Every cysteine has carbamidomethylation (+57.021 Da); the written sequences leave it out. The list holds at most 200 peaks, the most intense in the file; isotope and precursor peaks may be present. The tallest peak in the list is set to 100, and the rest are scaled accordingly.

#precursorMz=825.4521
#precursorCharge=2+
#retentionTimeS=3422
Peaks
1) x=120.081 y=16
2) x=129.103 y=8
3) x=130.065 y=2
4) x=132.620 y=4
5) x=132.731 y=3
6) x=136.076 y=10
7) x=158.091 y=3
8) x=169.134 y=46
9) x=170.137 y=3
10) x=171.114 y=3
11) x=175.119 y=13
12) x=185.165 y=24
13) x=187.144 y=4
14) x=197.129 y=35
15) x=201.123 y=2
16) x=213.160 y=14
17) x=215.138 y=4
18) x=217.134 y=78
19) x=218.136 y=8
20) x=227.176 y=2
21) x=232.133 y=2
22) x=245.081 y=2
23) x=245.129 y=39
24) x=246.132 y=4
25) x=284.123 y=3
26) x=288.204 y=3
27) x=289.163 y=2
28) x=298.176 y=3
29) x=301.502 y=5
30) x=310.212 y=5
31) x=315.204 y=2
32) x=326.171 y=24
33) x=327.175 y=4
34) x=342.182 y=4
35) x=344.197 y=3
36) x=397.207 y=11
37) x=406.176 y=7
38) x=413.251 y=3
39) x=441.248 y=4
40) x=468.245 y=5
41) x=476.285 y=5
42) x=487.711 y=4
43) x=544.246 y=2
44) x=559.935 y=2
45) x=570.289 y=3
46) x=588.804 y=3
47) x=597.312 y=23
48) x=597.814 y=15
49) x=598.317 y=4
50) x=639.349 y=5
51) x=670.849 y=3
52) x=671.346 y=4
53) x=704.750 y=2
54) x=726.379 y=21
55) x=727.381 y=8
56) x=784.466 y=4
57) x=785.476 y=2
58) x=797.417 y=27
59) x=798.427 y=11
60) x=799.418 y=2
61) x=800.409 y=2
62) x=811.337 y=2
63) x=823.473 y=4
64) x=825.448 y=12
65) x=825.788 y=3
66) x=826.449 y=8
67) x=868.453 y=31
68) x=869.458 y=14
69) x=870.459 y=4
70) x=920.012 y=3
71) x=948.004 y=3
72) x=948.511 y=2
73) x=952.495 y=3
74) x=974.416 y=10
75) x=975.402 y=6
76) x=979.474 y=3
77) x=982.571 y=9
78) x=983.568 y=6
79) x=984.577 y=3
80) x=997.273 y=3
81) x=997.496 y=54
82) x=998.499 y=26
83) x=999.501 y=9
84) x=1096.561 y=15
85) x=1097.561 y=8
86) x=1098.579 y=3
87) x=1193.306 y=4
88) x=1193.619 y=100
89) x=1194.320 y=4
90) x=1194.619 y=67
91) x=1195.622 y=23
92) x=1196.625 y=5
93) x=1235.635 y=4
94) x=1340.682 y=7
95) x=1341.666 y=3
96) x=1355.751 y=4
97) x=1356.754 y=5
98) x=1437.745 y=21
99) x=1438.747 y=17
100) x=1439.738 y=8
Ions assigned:
  175.119 y1+
  288.204 y2+
  476.285 y4+
  639.349 y5+
  726.379 y6+
  797.417 y7+
  868.453 y8+
  997.496 y9+
  1096.561 y10+
  1193.619 y11+
  597.312 y11++
  1340.682 y12+
  670.849 y12++
  1437.745 y13+
  213.160 b2+
  310.212 b3+
  158.091 y1-NH3+
  588.804 y11-NH3++
  185.165 a2+
  825.448 precursor++
  169.134 int(VP-CO)
  187.144 int(TL-CO)
  197.129 int(VP)
  215.138 int(TL)
  217.134 int(PF-CO)
  245.129 int(PF)
  326.171 int(PVE)
  342.182 int(PFP)
  344.197 int(VPF)
  397.207 int(PVEA)
  441.248 int(VPFP)
  468.245 int(PVEAA)
  570.289 int(PFPVE)
  120.081 immonium F
  136.076 immonium Y
  170.137 int(VP-CO) isotope
  218.136 int(PF-CO) isotope
  246.132 int(PF) isotope
  327.175 int(PVE) isotope
  597.814 y11++ isotope
  598.317 y11++ 2nd isotope
  671.346 y12++ isotope
  727.381 y6+ isotope
  798.427 y7+ isotope
  869.458 y8+ isotope
  870.459 y8+ 2nd isotope
  998.499 y9+ isotope
  999.501 y9+ 2nd isotope
  1097.561 y10+ isotope
  1194.619 y11+ isotope
  1195.622 y11+ 2nd isotope
  1196.625 y11+ 3rd isotope
  1438.747 y13+ isotope
  1439.738 y13+ 2nd isotope
Best match: IVPFPVEAASYSTLR
Chance of being right: 0.99
Mods: none
Theoretical neutral mass: 1648.8825 Da
Mass error: +4.4 ppm
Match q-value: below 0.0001
Source protein: Tricorn protease homolog (OGH68_11550, A0ABY6I7V6)
Location: 556-570
Taxon: Streptomyces peucetius

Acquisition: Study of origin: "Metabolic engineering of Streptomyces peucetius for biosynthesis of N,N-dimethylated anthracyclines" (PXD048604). The origin of the sample is Streptomyces peucetius subsp. caesius. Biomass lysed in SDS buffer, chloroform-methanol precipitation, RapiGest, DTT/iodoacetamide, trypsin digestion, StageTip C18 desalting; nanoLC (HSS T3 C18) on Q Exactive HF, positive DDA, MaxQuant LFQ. Protease for the digest: trypsin. Instrument and fragmentation method: Q Exactive HF, HCD.